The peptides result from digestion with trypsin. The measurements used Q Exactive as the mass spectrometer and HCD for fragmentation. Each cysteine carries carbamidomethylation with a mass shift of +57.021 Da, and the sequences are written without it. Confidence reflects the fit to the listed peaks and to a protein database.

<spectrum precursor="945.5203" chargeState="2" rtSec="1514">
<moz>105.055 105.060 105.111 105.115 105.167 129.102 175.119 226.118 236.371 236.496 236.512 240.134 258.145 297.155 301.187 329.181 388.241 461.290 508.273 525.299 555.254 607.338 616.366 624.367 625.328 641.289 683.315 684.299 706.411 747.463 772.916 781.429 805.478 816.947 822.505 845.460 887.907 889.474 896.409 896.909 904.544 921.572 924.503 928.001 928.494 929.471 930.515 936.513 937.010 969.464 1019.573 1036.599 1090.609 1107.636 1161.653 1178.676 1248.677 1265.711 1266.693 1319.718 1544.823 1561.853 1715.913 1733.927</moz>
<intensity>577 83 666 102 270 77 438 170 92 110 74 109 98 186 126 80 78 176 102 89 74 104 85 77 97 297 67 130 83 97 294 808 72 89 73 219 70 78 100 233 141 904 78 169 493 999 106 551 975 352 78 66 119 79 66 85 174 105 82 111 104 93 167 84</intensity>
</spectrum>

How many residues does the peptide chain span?
19 residues in total.

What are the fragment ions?
175.119  y1 +R
388.241  y3 +GR
525.299  y4 +H
624.367  y5 +V
822.505  y7 +VV
921.572  y8 +V
1036.599  y9 +D
1107.636  y10 +A
1178.676  y11 +A
1265.711  y12 +S
1561.853  y15 +PQA
781.429  y15^2
816.947  y16^2 +A
845.460  y17^2 +G
258.145  b3 +LSG
329.181  b4 +A
625.328  b7 +PQA
969.464  b11
1715.913  b18
508.273  y4-NH3
607.338  y5-NH3
706.411  y6-NH3
805.478  y7-NH3
904.544  y8-NH3
1019.573  y9-NH3
1090.609  y10-NH3
1161.653  y11-NH3
1319.718  y13-NH3
1544.823  y15-NH3
772.916  y15-NH3^2
240.134  b3-H2O
301.187  a4
936.513  precursor-H2O^2
937.010  precursor-NH3^2
226.118  internal-PQ
297.155  internal-APQ

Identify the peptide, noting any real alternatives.
LSGAPQASAADVVVVHGRR
Estimated probability: 99%
Alternative assignments: none close

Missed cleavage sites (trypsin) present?
It contains 1, located after R18.